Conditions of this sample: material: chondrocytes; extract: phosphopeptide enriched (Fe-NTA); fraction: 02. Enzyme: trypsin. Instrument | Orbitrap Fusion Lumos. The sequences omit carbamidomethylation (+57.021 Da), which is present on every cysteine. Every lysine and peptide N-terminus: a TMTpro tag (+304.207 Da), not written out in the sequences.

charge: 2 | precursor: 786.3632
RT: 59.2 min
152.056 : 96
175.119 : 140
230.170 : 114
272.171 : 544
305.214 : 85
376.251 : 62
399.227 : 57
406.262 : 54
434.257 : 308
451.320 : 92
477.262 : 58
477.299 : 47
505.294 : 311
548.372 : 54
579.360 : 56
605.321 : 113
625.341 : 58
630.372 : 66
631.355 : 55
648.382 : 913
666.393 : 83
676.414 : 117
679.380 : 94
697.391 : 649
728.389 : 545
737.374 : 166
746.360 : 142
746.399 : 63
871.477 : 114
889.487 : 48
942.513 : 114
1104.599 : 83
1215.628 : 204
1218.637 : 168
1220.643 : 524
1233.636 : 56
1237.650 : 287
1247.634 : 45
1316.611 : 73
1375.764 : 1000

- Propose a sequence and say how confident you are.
  - EAPGS(ph)PPLS(ph)PR 99%

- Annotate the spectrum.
  y6-H3PO4 648.382, b5-H3PO4 728.389, y2 272.171, b2 505.294, b1 434.257, p-H3PO4²⁺ 737.374, y6 746.360, y1 175.119, whole tag 305.214, a1 406.262, a2 477.299

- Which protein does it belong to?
  B-cell CLL/lymphoma 9-like protein (Bcl9l, Q67FY2), residues 17 to 27.

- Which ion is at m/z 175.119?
  You are looking at y1 at m/z 175.119, which corresponds to the last residue (R), charge 1+.